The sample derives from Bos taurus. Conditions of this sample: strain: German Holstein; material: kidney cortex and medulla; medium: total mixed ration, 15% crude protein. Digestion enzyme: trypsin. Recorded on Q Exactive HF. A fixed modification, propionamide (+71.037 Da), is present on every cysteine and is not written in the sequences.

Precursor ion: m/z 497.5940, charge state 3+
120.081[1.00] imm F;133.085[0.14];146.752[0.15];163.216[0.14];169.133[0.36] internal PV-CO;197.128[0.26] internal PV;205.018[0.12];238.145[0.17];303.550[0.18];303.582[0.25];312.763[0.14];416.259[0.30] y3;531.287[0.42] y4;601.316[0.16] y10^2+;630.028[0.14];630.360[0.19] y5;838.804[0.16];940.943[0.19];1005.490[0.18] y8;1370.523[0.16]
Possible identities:
* AAFPVLDM(+15.99)VDLQR: strong, 90%
Formula: C66H107N17O20S | Monoisotopic mass: 1489.7599 Da | Matched intensity: 60% | Bonds covered: 5 of 12 | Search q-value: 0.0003 | Neutral mass: 1489.760 Da | Residues the ladder does not order: A1-F3, P4-V5, L6-M8, L11-R13